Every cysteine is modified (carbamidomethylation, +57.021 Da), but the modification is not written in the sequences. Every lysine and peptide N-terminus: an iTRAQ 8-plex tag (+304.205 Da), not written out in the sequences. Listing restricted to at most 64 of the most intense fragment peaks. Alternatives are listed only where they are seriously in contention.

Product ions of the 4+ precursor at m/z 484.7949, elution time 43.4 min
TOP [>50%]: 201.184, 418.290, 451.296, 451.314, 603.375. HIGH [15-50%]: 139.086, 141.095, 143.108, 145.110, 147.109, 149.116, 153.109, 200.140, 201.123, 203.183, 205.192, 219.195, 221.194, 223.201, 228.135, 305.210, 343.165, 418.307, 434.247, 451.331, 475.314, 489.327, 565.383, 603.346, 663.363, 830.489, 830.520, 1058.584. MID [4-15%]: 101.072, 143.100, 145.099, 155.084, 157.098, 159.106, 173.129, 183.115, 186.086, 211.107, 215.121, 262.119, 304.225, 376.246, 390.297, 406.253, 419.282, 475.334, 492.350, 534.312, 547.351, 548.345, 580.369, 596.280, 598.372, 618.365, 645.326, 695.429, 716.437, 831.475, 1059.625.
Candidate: LGQLNIDISNIK - 0.90
Theoretical neutral mass: 1935.1614 Da | Share of listed intensity explained: 25% | Measured neutral mass: 1935.150 Da
Peak assignments:
305.210	cleaved tag
390.297	a1
418.290	b1
451.314	y1
475.314	b2
603.375	b3
830.489	b5
1058.584	b7

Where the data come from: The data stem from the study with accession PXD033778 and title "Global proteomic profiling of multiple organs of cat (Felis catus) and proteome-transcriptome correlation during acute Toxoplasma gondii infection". The sample derives from Felis catus. The sample: time: 7 days post-infection. The sample was digested using trypsin. What were the spectra measured on? TripleTOF 5600.